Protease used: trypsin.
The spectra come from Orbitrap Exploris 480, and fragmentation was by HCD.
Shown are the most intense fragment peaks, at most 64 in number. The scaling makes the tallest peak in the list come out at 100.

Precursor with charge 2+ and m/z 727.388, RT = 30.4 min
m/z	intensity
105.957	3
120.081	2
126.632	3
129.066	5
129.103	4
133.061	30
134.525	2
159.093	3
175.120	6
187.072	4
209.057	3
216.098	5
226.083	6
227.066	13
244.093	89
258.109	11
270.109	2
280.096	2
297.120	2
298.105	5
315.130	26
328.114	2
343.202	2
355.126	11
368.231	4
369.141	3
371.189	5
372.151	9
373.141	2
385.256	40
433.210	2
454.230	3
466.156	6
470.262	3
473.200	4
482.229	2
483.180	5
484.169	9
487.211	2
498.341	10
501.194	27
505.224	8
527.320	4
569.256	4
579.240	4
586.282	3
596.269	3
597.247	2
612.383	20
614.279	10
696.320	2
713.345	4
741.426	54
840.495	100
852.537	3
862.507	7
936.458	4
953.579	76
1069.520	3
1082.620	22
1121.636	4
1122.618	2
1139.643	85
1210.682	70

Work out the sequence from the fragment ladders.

The precursor ion (m/z 727.388, charge 2+) has a neutral mass of 1452.761 Da.

y ions, from the C-terminus, starting at water plus a proton (19.018):
y1 175.120: +156.102 = R
y3 385.256: +210.136 = a gap, perhaps L/I + P
y4 498.341: +113.085 = L/I
y5 612.383: +114.042 = N
y6 741.426: +129.043 = E
y7 840.495: +99.069 = V
y8 953.579: +113.084 = L/I
y9 1082.620: +129.041 = E
y10 1139.643: +57.023 = G
y11 1210.682: +71.039 = A
What remains between the final y ion and the whole peptide (MH+)? 243.09 = a gap, perhaps D + Q, or E + N, or G + W

b-ion ladder, read starting at the N-terminus, from a single proton (1.007):
b2 244.093: +243.086 = a gap, perhaps D + Q, or E + N, or G + W
b3 315.130: +71.037 = A
b4 372.151: +57.021 = G
b5 501.194: +129.043 = E
b6 614.279: +113.085 = L/I
b7 713.345: +99.066 = V
b? 1069.520: +356.175 = an unassigned stretch
Delta mass, final b ion to full peptide (MH+ minus water): 366.24 = an unassigned stretch

Reading, N- to C-terminus: [243.086]AGELVENL[210.136]R (unresolved stretches are given as masses). Mass does not tell L from I, so L stands for either.

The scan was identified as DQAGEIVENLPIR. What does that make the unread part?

DQ weighs 243.086, for the gap of 243.086.
PI weighs 210.137, for the gap of 210.136.
Calculated mass 1452.757 Da; observed 1452.761 Da.

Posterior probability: 99%
Peak identities:
y_7	840.50
b_2	244.09
y_10	1139.64
y_8	953.58
y_11	1210.68
y_6	741.43
y_3	385.26
b_5	501.19
b_3	315.13
y_9	1082.62
y_5	612.38
b_2-NH3	227.07
b_4-NH3	355.13
AGE internal	258.11
y_4	498.34
b_6	614.28
b_5-NH3	484.17
b_4	372.15
b_2-H2O	226.08
y_1	175.12
b_5-H2O	483.18
a_2	216.10
AG internal	129.07
b_3-NH3	298.11
y_3-NH3	368.23
GE internal	187.07
b_7	713.35
a_5	473.20
y_10-H2O	1121.64
b_10	1069.52
a_6	586.28
b_6-H2O	596.27
ENLP internal	454.23
b_3-H2O	297.12
b_7-NH3	696.32
b_6-NH3	597.25
y_10-NH3	1122.62